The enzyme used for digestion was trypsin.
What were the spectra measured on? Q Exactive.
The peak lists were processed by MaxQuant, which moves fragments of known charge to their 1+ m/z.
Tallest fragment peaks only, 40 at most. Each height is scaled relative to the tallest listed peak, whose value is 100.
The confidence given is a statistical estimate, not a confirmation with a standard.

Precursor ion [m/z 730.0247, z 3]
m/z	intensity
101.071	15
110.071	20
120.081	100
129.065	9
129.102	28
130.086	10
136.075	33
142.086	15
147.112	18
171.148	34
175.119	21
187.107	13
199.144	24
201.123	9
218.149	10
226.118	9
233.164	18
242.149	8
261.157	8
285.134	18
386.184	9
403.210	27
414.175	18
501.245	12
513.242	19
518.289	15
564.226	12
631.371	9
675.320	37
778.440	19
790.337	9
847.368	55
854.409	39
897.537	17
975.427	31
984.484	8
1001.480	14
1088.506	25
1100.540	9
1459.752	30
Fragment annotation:
y1 +R	175.119
y3 +PM	403.210
y6 +SGQ	675.320
y7 +D	790.337
y8 +G	847.368
y9 +Q	975.427
y10 +I	1088.506
b2 +FH	285.134
b3 +E	414.175
b4 +V	513.242
b7 +VQN	854.409
b8 +F	1001.480
b8++	501.245
b9 +V	1100.540
a3	386.184
int(VV-CO)	171.148
int(VV)	199.144
int(QP)	226.118
int(IQ)	242.149
Q immonium	101.071
H immonium	110.071
F immonium	120.081
Putative peptide: FHEVVQNFVIQGDSGQPMR
How sure: almost certain, 99%
Mods: none; Monoisotopic mass: 2187.0531 Da; Observed mass: 2187.052 Da; Order not shown by the fragments: F1-H2, V5-N7, S14-Q16, P17-M18